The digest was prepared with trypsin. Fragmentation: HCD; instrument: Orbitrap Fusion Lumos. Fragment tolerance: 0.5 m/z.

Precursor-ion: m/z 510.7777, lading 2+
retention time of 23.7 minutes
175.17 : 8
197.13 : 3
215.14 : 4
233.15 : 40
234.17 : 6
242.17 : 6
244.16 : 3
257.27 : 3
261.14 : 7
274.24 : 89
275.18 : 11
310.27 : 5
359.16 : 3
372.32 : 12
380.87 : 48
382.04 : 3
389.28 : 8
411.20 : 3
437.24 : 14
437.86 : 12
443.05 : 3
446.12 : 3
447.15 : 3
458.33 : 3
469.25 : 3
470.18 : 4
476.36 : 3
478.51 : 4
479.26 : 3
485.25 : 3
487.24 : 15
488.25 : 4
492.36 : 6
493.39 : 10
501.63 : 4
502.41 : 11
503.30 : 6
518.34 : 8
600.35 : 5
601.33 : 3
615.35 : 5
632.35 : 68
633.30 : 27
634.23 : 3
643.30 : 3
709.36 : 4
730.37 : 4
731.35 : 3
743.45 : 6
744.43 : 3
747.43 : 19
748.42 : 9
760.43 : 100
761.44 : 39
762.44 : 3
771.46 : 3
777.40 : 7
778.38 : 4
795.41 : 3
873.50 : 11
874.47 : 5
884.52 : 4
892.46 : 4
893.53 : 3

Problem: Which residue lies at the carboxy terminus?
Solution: Arginine [R].

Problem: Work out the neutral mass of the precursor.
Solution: Using (m/z − 1.00728) × 2, the mass is 1019.541 Da.

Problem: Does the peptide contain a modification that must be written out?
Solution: None to report.

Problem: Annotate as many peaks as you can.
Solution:
ion	m/z
y1+ +R	175.17
y2+ +V	274.24
y4+ +ED	518.34
y5+ +N	632.35
y6+ +K	760.43
y6++	380.87
y7+ +L	873.50
y7++	437.24
b2+ +FL	261.14
b6+	747.43
y2-NH3+	257.27
y6-NH3+	743.45
b4-H2O+	485.25
b6-NH3+	730.37
a2+	233.15
b3-NH3+ or y3-NH3+	372.32
y5+ iso1	633.30
y6-NH3+ iso1	744.43
b6+ iso1	748.42
y6+ iso1	761.44
y7+ iso1	874.47

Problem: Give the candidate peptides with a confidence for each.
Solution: FLKNEDVR
Assignment confidence: confident

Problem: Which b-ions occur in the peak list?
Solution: b2 and b6.

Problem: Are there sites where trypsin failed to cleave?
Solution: 1: after K3.

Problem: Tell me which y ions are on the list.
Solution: y1, y2, y4, y5, y6 and y7.

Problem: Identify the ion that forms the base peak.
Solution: Assignment for m/z 760.43: y6+, i.e. the last 6 residues (KNEDVR), charge 1+.